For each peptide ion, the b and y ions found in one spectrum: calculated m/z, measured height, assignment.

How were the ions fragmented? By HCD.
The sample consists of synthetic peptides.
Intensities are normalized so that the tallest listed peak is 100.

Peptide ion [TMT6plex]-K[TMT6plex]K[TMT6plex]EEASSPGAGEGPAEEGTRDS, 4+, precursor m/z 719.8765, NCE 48
106.05 2 y1
358.58 9 b3³⁺
377.18 13 y3
401.60 18 b4³⁺
425.27 10 b5³⁺
454.28 28 b6³⁺
472.85 8 b2²⁺
478.23 14 y4
481.21 8 y9²⁺
483.30 40 b7³⁺
534.65 47 b9³⁺
535.25 100 y5
537.37 26 b3²⁺
558.33 9 b10³⁺
577.34 6 b11³⁺
587.43 18 b1
601.89 70 b4²⁺
637.41 51 b5²⁺
664.29 92 y6
680.92 63 b6²⁺
724.44 83 b7²⁺
772.97 10 b8²⁺
793.33 82 y7
801.48 76 b9²⁺
837.00 26 b10²⁺
864.37 83 y8
865.51 13 b11²⁺
930.03 9 b12²⁺
958.54 8 b13²⁺
961.42 38 y9
1018.44 35 y10

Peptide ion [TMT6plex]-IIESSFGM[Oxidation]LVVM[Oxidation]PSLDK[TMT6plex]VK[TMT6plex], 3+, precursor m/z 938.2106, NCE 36
343.25 32 b1
376.28 25 y1
416.80 50 y3²⁺
456.34 20 b2
474.32 3 y4²⁺
475.34 11 y2
530.86 5 y5²⁺
574.38 2 y6²⁺
585.38 28 b3
622.90 66 y7²⁺
672.41 17 b4
696.42 12 y8²⁺
745.95 11 y9²⁺
759.45 27 b5
795.49 4 y10²⁺
832.60 27 y3
852.03 4 y11²⁺
906.51 21 b6
947.63 15 y4
963.53 53 b7
1060.71 8 y5
1110.57 39 b8
1114.63 1 y16²⁺
1147.75 11 y6
1223.65 19 b9
1235.69 1 y18²⁺
1244.80 100 y7
1322.72 13 b10
1391.83 10 y8
1421.79 6 b11
1490.90 7 y9
1568.83 1 b12
1589.97 2 y10

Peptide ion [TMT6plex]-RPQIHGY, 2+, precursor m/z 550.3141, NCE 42
182.08 27 y1
239.10 20 y2
362.74 34 b4²⁺
376.16 100 y3
386.27 64 b1
431.27 55 b5²⁺
459.78 18 b6²⁺
483.32 46 b2
489.25 12 y4
611.38 68 b3
714.36 30 y6
724.47 41 b4

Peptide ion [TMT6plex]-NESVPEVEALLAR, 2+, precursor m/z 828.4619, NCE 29
175.12 24 y1
246.16 5 y2
344.21 19 b1
359.24 2 y3
472.32 2 y4
473.26 39 b2
543.36 34 y5
560.29 27 b3
659.36 100 b4
771.47 20 y7
885.45 17 b6
984.52 8 b7
997.57 93 y9
1096.64 10 y10
1113.56 17 b8
1183.67 27 y11
1184.60 15 b9
1297.68 11 b10
1312.71 14 y12
1410.77 5 b11
1481.80 11 b12

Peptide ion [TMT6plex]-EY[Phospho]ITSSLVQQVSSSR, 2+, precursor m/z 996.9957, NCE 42
175.12 74 y1
262.15 18 y2
349.18 16 y3
359.21 100 b1
436.22 30 y4
535.28 21 y5
602.24 66 b2
663.34 17 y6
715.33 31 b3
791.40 19 y7
816.37 15 b4
890.47 21 y8
990.44 14 b6
1090.59 15 y10
1177.62 20 y11
1202.59 15 b8
1278.66 20 y12
1391.75 12 y13
1818.87 7 b14